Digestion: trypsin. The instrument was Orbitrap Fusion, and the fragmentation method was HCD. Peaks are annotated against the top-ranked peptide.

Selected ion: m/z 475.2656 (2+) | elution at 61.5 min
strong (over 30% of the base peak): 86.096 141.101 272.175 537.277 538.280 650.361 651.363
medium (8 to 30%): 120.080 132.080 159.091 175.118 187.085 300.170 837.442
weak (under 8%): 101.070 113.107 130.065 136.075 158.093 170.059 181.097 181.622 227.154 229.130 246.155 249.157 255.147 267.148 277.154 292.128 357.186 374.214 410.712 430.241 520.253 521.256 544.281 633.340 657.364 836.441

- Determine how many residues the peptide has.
  The peptide has 7 residues.

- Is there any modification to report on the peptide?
  Negative.

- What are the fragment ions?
  175.12 [y(1)], 246.16 [y(2)], 374.21 [y(3)], 537.28 [y(4)], 650.36 [y(5)], 836.44 [y(6)], 300.17 [b(2)], 158.09 [y(1)-NH3], 229.13 [y(2)-NH3], 357.19 [y(3)-NH3], 520.25 [y(4)-NH3], 633.34 [y(5)-NH3], 272.18 [a(2)], 249.16 [internal IY-CO], 277.15 [internal IY], 292.13 [internal YQ], 86.10 [imm L/I], 101.07 [imm Q], 136.08 [imm Y], 159.09 [imm W]

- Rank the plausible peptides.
  LWIYQAR
Chance of being right: 0.99

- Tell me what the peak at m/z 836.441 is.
  m/z: 836.441 | Ion: y(6) | Description: the last 6 residues (WIYQAR), charge 1+

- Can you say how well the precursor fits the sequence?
  Error -1.6 ppm vs. calculated m/z 475.2663.